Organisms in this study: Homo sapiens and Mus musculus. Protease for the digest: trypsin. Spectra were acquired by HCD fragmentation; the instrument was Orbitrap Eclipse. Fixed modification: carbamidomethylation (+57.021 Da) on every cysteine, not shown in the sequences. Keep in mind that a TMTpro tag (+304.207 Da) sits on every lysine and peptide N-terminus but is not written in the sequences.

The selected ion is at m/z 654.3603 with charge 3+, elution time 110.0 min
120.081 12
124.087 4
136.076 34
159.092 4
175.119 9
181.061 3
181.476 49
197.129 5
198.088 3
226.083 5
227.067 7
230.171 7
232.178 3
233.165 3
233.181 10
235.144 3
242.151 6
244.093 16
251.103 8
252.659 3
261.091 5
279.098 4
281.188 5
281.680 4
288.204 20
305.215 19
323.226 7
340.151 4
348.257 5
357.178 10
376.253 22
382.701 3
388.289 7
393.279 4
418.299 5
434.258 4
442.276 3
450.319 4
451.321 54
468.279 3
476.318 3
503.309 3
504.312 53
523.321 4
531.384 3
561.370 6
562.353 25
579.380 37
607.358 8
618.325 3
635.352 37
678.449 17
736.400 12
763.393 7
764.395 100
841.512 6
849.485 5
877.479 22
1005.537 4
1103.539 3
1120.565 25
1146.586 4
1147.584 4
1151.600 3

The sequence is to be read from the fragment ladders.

Given a precursor m/z of 654.3603 and a charge of 3+, the neutral mass equals 1960.059 Da.

y series (read from the C-terminus; start 19.018, water plus a proton):
y1 451.321: +432.303 = K(+304.21)
y2 579.380: +128.059 = Q
y3 678.449: +99.069 = V
y4 841.512: +163.063 = Y
Final y -> MH+: 1119.55 = a gap of unknown composition

b-ion series, N-terminus onward, starting at 1.007 (a proton):
b1 376.253: +375.246 = A with the terminal +304.21
b2 504.312: +128.059 = Q
b3 635.352: +131.040 = M
b4 764.395: +129.043 = E
b5 877.479: +113.084 = L/I
b6 1005.537: +128.058 = Q
b7 1120.565: +115.028 = D

The matched peptide reads AQMELQDYVQK and has a calculated mass of 1960.058 Da. The steps do not tell L from I, so the letters chosen there are not shown by the ladders.

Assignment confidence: 99%
Interpreted peaks: 764.395 b4, 451.321 y1, 504.312 b2, 579.380 y2, 635.352 b3, 136.076 immonium Y, 562.353 y2-NH3, 1120.565 b7, 877.479 b5, 376.253 b1, 305.215 cleaved tag, 678.449 y3, 244.093 internal QD, 736.400 a4, 357.178 internal LQD, 251.103 internal DY-CO, 607.358 a3, 242.151 internal LQ, 841.512 y4, 561.370 y2-H2O, 849.485 a5, 348.257 a1, 261.091 internal ME, 1005.537 b6, 279.098 internal DY, 281.680 y2-NH3++, 618.325 b3-NH3, 476.318 a2, 1103.539 b7-NH3